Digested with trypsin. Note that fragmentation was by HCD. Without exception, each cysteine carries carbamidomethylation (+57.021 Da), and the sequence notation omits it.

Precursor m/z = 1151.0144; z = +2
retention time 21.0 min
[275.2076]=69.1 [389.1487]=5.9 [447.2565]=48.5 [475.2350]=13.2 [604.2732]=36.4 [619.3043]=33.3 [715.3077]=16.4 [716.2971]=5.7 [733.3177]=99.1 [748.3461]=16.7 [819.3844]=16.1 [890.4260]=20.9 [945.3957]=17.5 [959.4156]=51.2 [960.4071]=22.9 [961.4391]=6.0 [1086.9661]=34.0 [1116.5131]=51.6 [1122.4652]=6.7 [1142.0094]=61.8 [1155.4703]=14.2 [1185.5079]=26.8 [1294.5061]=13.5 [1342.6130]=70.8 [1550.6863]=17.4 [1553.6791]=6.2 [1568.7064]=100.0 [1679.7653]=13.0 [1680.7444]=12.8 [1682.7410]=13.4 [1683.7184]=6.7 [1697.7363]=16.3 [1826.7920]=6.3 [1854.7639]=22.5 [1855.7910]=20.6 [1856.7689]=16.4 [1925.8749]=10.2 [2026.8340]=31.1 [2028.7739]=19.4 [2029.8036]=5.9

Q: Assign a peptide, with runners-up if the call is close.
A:
* KSCVEEPEPEPEAAEGDGDKK	0.99

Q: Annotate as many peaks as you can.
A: 275.2076 = y2 | 389.1487 = CVE internal | 447.2565 = y4 | 475.2350 = b4 | 604.2732 = b5 | 619.3043 = y6 | 715.3077 = b6-H2O | 716.2971 = b6-NH3 | 733.3177 = b6 | 748.3461 = y7 | 819.3844 = y8 | 890.4260 = y9 | 959.4156 = b8 | 1086.9661 = y20^2+ | 1116.5131 = y11 | 1142.0094 = precursor-H2O^2+ | 1185.5079 = b10 | 1342.6130 = y13 | 1550.6863 = y15-H2O | 1553.6791 = b14 | 1568.7064 = y15 | 1697.7363 = y16 | 1826.7920 = y17 | 1854.7639 = b17 | 1925.8749 = y18 | 2026.8340 = b19

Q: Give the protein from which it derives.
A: Hepatoma-derived growth factor (HDGF, P51858), residues 106 to 126.

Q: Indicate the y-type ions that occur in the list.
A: y2, y4, y6, y7, y8, y9, y11, y13, y15, y16, y17, y18 and y20.